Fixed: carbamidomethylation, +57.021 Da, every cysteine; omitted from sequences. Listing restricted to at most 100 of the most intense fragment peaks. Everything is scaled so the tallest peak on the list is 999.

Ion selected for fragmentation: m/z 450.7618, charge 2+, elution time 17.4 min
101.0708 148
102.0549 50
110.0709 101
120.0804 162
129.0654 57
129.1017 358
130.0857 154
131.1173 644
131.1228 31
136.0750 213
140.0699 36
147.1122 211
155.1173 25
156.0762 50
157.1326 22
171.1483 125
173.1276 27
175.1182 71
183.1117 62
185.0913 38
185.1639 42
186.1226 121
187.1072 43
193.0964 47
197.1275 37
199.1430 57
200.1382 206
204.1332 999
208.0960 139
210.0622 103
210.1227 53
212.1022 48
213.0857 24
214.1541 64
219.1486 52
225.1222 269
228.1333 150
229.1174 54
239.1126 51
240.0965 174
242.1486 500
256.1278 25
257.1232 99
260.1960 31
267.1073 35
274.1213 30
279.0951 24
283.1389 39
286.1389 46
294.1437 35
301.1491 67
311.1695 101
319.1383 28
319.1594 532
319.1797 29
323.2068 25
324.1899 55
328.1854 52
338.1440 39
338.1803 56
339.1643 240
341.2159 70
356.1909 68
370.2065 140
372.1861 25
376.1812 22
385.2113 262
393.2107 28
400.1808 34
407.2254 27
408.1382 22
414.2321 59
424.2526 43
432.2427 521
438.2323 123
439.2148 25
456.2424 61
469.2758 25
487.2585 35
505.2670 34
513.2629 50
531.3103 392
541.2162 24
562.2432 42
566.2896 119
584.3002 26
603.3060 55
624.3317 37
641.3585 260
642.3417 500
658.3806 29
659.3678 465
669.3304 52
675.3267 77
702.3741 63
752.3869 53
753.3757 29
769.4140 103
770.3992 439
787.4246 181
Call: IQQVLDGK
Confidence: firm
Calculated monoisotopic mass: 899.5076 Da
Mass error: +1.6 ppm
Bonds covered: 7 of 7
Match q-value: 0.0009
Observed mass: 899.509 Da
Order not shown by the fragments: none
Assigned peaks:
imm Q	101.07
y1-H2O	129.10
y1-NH3	130.09
y1	147.11
y2-H2O	186.12
y2-NH3	187.11
QV-CO internal	200.14
y2	204.13
a2	214.15
b2-NH3	225.12
QV internal	228.13
LD internal	229.12
b2	242.15
QQ internal	257.12
LDG internal	286.14
y3-H2O	301.15
y3	319.16
VLD internal	328.19
QVL internal	341.22
QQV internal	356.19
b3	370.21
y7-H2O++	385.21
y4-H2O	414.23
y4	432.24
QVLD internal	456.24
b4	469.28
y5	531.31
y6-H2O	641.36
y6-NH3	642.34
y6	659.37
y7-H2O	769.41
y7-NH3	770.40
y7	787.42

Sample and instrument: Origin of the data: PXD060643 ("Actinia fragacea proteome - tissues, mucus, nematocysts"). The material is from Actinia fragacea. Sample details: extract: SDT buffer protein extract, trypsin digest. Digested with trypsin. Acquisition instrument: Q Exactive HF.